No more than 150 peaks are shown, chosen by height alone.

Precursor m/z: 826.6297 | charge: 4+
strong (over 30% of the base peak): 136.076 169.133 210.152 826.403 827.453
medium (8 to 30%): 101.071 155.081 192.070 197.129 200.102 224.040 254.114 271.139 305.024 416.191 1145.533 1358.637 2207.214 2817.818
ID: QAAYPVQGIADSVSYDHYDHYTQAGDLYR
Posterior probability: 60%
Measured neutral mass: 3302.490 Da
Assigned peaks: 136.076 (imm. Y), 271.139 (b_3), 200.102 (b_2), 416.191 (b_4-H2O), 101.071 (a_1), 254.114 (b_3-NH3)

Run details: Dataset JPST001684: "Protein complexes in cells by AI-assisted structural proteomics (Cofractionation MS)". This sample is of Bacillus subtilis subsp. subtilis str. 168 origin. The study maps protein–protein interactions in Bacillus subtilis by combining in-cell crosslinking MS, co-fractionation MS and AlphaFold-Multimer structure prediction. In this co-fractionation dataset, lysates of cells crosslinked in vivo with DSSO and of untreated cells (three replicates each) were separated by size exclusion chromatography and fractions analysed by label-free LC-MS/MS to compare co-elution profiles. The digestion used trypsin. The mass spectrometer used for acquisition was Q Exactive.